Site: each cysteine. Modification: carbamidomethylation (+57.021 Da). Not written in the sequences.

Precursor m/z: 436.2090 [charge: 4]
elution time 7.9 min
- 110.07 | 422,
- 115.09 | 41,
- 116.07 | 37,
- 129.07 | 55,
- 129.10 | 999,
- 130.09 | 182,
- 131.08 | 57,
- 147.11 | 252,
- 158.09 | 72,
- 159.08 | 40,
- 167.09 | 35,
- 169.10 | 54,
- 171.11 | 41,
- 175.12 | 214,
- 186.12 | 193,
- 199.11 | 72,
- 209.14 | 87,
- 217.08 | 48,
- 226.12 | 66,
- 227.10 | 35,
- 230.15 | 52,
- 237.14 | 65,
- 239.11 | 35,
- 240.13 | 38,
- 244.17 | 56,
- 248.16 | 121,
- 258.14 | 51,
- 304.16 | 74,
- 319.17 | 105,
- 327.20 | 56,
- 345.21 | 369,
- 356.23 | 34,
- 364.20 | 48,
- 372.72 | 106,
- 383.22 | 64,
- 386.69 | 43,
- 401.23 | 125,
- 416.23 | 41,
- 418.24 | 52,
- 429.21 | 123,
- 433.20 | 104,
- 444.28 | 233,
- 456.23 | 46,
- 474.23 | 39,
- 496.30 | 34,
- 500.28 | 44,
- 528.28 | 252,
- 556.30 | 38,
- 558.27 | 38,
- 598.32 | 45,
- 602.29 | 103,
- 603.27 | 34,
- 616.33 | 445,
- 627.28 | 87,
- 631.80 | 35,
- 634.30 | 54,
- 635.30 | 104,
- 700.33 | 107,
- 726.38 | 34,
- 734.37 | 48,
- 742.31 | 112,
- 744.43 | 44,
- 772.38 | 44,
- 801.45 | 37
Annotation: y1 +R 175.12, y2 +E 304.16, y3 +E 433.20, y5 +GH 627.28, y6 +N[Deamidated] 742.31, b10++ 558.27, y1-NH3 158.09, b2-H2O 226.12, b2-NH3 227.10, b8-H2O++ 456.23, imm(H) 110.07
Top candidate: KDENKLNSAN[Deamidated]GHEER
ID confidence: 80%

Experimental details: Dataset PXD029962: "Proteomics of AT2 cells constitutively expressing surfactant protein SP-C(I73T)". Derived from Mus musculus. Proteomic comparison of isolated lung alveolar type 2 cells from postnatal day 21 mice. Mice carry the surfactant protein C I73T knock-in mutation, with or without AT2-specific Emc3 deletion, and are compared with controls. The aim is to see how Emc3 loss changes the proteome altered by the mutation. Conditions of this sample: strain: C57BL/6J; material: isolated lung alveolar type 2 cells; genotype: Sftpc I73T knock-in (I73T/CreERT). Enzyme used for proteolysis: trypsin. How were the spectra acquired? On Q Exactive HF, using HCD.